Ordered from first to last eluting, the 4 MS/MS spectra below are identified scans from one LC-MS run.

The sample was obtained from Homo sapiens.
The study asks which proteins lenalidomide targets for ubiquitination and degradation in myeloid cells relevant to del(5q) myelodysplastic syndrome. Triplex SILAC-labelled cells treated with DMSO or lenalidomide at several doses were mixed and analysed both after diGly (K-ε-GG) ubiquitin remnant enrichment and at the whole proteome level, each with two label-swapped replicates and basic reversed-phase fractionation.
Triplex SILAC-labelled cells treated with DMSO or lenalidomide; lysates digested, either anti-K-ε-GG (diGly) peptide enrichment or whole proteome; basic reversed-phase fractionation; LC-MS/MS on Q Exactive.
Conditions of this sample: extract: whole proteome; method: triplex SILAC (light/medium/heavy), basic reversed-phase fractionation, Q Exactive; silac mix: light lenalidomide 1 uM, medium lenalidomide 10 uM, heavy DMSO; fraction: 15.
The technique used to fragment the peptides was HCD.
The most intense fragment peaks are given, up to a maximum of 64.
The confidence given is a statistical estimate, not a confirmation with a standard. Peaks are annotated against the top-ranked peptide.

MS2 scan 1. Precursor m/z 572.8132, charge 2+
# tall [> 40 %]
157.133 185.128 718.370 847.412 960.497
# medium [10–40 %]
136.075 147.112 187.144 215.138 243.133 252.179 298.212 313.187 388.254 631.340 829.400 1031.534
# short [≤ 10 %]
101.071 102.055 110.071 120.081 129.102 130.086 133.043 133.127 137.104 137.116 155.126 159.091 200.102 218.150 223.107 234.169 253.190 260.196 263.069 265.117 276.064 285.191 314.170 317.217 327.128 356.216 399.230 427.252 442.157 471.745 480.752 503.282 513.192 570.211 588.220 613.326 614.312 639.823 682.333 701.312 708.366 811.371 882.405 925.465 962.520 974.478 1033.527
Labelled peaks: y1 +K 147.112, y2 +I 260.196, y3 +G 317.217, y4 +A 388.254, y5 +D 503.282, y6 +Q 631.340, y7 +S 718.370, y8 +E 847.412, y9 +I 960.497, y9²⁺ 480.752, y10 +A 1031.534, b2 +LA 185.128, b3 +I 298.212, b4 +E 427.252, y1-H2O 129.102, y1-NH3 130.086, y6-H2O 613.326, y6-NH3 614.312, y8-H2O 829.400, y9-H2O²⁺ 471.745, a2 157.133, internal IE-CO 215.138, internal IE 243.133, internal AIE 314.170, imm(Q) 101.071, imm(E) 102.055
Sequence: LAIESQDAGIK
Probability correct: 99%

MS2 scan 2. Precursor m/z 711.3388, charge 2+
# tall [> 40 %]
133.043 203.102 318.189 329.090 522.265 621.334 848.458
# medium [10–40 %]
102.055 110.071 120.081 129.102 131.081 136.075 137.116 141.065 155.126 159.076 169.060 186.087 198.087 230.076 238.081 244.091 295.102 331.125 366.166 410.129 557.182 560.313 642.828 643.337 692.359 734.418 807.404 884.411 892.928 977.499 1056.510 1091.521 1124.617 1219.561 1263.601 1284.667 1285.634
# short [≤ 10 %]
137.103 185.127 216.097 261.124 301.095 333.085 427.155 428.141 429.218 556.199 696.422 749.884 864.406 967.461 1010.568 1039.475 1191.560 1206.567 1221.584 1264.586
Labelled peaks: y2 +PS 203.102, y3 +Y 366.166, y4 +R 522.265, y5 +V 621.334, y6 +L 734.418, y7 +N 848.458, y8 +E 977.499, y10 +DN 1206.567, y11 +G 1263.601, b2 +GT 159.076, b3 +G 216.097, b4 +D 331.125, b10 1056.510, b11 +Y 1219.561, b2-H2O 141.065, b3-H2O 198.087, b5-H2O 427.155, b5-NH3 428.141, b6-H2O 556.199, b6-NH3 557.182, b10-NH3 1039.475, a2 131.081, internal DN 230.076, internal NE 244.091, internal YP 261.124, imm(E) 102.055, imm(Y) 136.075
Sequence: GTGDNENLVRYPS
Probability correct: 90%

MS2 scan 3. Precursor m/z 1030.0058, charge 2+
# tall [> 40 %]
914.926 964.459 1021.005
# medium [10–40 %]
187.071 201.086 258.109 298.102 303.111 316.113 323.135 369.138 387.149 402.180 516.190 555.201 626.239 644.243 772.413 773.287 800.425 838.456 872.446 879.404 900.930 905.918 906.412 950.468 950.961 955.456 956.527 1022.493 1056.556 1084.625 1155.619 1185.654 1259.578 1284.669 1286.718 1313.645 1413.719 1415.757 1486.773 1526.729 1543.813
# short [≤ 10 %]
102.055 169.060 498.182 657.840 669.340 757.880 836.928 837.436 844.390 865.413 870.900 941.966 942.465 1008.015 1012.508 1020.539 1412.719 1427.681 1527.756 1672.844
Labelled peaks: y8 800.425, y9 +R 956.527, y10 +K 1084.625, y11 +T 1185.654, y12 +T 1286.718, y13 +E 1415.757, y14 +A 1486.773, y15 +G 1543.813, y15²⁺ 772.413, y16 +E 1672.844, y16²⁺ 836.928, y17²⁺ +A 872.446, b2 +EG 187.071, b3 +E 316.113, b4 +A 387.149, b5 +E 516.190, b7 +GA 644.243, b8 +E 773.287, b12 1259.578, b14 +PA 1427.681, b15 +V 1526.729, b17²⁺ +C(cam)A 879.404, b18²⁺ +A 914.926, b19²⁺ +V 964.459, b2-H2O 169.060, b3-H2O 298.102, b4-H2O 369.138, b5-H2O 498.182, b6-H2O 555.201, b7-H2O 626.239, b17-NH3²⁺ 870.900, b18-H2O²⁺ 905.918, b18-NH3²⁺ 906.412, b19-H2O²⁺ 955.456, a1 102.055, p-H2O²⁺ 1021.005, internal EA 201.086, internal GEA 258.109, internal C(cam)AA 303.111, internal AVC(cam)A 402.180, y16²⁺ M+1 837.436
Sequence: EGEAEGAETTKRPAVC(cam)AAVL
Probability correct: 99%

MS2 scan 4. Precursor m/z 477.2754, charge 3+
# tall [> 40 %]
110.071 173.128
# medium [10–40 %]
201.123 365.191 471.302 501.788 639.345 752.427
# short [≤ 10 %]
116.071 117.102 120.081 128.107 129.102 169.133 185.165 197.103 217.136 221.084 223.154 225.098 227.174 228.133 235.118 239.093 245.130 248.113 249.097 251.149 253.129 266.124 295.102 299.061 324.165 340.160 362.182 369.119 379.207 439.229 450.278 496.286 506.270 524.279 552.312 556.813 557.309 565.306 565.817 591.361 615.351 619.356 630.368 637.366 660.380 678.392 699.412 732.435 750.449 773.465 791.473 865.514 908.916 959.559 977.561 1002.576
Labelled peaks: y1 +P 116.071, y2 +H 253.129, y3 +S 340.160, y4 +V 439.229, y5 +L 552.312, y6 +S 639.345, y7 +L 752.427, y8 +I 865.514, y9 +H 1002.576, y9²⁺ 501.788, y10²⁺ +Q 565.817, y11²⁺ +V 615.351, b2 +SL 201.123, b5 +VQH 565.306, b6 +I 678.392, b7 +L 791.473, y2-H2O 235.118, y10-H2O²⁺ 556.813, y10-NH3²⁺ 557.309, b6-H2O 660.380, b7-H2O 773.465, a2 173.128, internal SH-CO 197.103, internal HI-CO 223.154, internal SH 225.098, internal IL 227.174, internal VQ 228.133, internal HI 251.149, internal QH 266.124, internal VSH 324.165, internal VQH 365.191, internal QHI 379.207, imm(H) 110.071
Sequence: SLVQHILSLVSHP
Probability correct: 99%